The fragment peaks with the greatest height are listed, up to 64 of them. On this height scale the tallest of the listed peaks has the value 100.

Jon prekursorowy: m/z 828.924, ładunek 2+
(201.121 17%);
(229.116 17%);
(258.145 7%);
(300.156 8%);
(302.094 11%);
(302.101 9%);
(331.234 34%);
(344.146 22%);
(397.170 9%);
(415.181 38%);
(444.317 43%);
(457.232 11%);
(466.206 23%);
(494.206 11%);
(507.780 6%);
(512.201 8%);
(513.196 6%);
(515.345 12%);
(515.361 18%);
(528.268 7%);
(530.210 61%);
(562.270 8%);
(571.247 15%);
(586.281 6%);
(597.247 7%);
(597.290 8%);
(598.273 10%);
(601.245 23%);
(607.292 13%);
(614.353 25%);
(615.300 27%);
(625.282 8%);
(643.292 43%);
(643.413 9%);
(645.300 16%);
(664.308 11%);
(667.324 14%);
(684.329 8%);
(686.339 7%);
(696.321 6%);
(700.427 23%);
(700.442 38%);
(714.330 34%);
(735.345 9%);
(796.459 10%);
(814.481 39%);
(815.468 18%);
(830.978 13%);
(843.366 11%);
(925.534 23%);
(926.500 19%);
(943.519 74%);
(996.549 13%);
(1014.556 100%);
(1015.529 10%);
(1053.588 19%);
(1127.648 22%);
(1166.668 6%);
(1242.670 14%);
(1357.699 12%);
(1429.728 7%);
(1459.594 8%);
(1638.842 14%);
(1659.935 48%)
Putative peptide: DIADDLAENGQALALK (99%)
Modifications: none | Matched intensity: 62% | Bond coverage: 12 of 15 | Protein match: DNA mismatch repair protein MutL (mutL, B8H173) | Organism: Caulobacter vibrioides | Precursor neutral mass: 1655.833 Da | Residues whose order the peaks leave open: D1-I2, A14-K16
Matched peaks:
ion	m/z
a2	201.121
b2	229.116
b3	300.156
y3	331.234
DDL internal	344.146
b4-H2O	397.170
b4	415.181
y4	444.317
y10++	507.780
b5-H2O	512.201
y5	515.361
b5	530.210
a6	615.300
b6-H2O	625.282
b6	643.292
y6	643.413
a7	686.339
b7-H2O	696.321
y7	700.442
b7	714.330
y8	814.481
b8	843.366
y9-NH3	926.500
y9	943.519
y10-H2O	996.549
y10	1014.556
y11	1127.648
y12	1242.670
y13	1357.699

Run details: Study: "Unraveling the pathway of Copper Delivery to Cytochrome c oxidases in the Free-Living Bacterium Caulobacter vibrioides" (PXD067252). The sample under study is from Caulobacter vibrioides NA1000. The sample: strain: NA1000; material: whole cells. Cleavage enzyme: trypsin. Spectra were acquired on timsTOF Pro.